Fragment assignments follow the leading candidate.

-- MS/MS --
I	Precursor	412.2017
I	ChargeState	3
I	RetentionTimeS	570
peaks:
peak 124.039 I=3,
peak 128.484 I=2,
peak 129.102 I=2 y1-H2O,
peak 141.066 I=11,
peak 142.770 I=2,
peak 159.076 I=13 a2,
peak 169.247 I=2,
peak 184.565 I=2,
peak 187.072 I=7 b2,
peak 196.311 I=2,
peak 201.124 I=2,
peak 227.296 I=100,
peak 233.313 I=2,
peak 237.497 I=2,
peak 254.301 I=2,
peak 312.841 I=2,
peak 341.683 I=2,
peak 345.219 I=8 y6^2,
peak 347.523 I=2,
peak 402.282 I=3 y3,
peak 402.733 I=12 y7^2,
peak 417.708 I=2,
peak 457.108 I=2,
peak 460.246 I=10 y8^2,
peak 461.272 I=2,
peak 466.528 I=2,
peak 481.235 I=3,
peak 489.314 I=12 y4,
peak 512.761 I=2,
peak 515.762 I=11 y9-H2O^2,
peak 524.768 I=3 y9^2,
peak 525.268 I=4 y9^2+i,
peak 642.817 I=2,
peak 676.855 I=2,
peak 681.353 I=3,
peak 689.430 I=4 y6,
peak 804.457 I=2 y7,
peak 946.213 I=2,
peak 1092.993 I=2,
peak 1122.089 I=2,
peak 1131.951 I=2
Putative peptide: GEEDN[+0.9840]SLSVRK
Estimated confidence: confident
Modifications: deamidation on N5 | Chemical formula: C49H83N15O22 | Calculated monoisotopic mass: 1233.5837 Da | Backbone bonds with an ion: 6 of 10 | Taxon: Homo sapiens | Neutral mass: 1233.583 Da | Order not shown by the fragments: G1-E2, S6-L7, V9-K11

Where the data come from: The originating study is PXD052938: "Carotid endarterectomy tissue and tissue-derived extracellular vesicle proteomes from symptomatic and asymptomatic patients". Origin (species): Homo sapiens. The peptides result from digestion with trypsin. Instrument used: Orbitrap Exploris 480. Fragmentation used: HCD.